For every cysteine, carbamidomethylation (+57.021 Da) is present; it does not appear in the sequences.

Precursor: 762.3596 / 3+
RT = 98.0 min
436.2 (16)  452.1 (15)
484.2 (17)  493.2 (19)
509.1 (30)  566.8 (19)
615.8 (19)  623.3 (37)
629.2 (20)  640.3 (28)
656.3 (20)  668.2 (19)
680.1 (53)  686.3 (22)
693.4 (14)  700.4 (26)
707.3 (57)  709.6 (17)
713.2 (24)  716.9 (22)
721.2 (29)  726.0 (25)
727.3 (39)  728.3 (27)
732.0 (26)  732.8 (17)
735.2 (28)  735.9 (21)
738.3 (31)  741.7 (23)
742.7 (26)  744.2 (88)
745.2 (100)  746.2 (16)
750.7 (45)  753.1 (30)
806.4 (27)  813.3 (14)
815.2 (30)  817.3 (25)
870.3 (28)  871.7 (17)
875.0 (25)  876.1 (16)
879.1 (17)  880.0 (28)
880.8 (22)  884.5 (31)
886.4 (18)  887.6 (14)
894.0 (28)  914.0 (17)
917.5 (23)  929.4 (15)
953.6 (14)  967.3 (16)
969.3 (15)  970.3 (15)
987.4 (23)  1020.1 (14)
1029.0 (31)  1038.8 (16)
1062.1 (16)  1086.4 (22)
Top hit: IDEAAEIM(+15.99)QEVAVETFGSMAK, 0.75; IDEAAEIMQEVAVETFGSM(+15.99)AK, 0.20
Neutral mass: 2284.057 Da
Annotation under the best match:
436.2 (16) [y4]  452.1 (15) [unknown]
484.2 (17) [unknown]  493.2 (19) [y5]
509.1 (30) [unknown]  566.8 (19) [unknown]
615.8 (19) [unknown]  623.3 (37) [b11^2]
629.2 (20) [b6]  640.3 (28) [y6]
656.3 (20) [unknown]  668.2 (19) [unknown]
680.1 (53) [unknown]  686.3 (22) [unknown]
693.4 (14) [unknown]  700.4 (26) [unknown]
707.3 (57) [unknown]  709.6 (17) [unknown]
713.2 (24) [unknown]  716.9 (22) [unknown]
721.2 (29) [unknown]  726.0 (25) [unknown]
727.3 (39) [unknown]  728.3 (27) [unknown]
732.0 (26) [unknown]  732.8 (17) [unknown]
735.2 (28) [unknown]  735.9 (21) [unknown]
738.3 (31) [unknown]  741.7 (23) [unknown]
742.7 (26) [unknown]  744.2 (88) [unknown]
745.2 (100) [unknown]  746.2 (16) [unknown]
750.7 (45) [unknown]  753.1 (30) [unknown]
806.4 (27) [unknown]  813.3 (14) [unknown]
815.2 (30) [unknown]  817.3 (25) [unknown]
870.3 (28) [y8]  871.7 (17) [unknown]
875.0 (25) [unknown]  876.1 (16) [unknown]
879.1 (17) [unknown]  880.0 (28) [unknown]
880.8 (22) [unknown]  884.5 (31) [unknown]
886.4 (18) [unknown]  887.6 (14) [unknown]
894.0 (28) [unknown]  914.0 (17) [unknown]
917.5 (23) [unknown]  929.4 (15) [unknown]
953.6 (14) [unknown]  967.3 (16) [unknown]
969.3 (15) [y9 or b18^2]  970.3 (15) [unknown]
987.4 (23) [unknown]  1020.1 (14) [unknown]
1029.0 (31) [y19^2]  1038.8 (16) [unknown]
1062.1 (16) [unknown]  1086.4 (22) [unknown]

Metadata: Protein digestion was performed with trypsin. The technique used to fragment the peptides was CID. Fragment masses are of low resolution, good to about 0.5 m/z.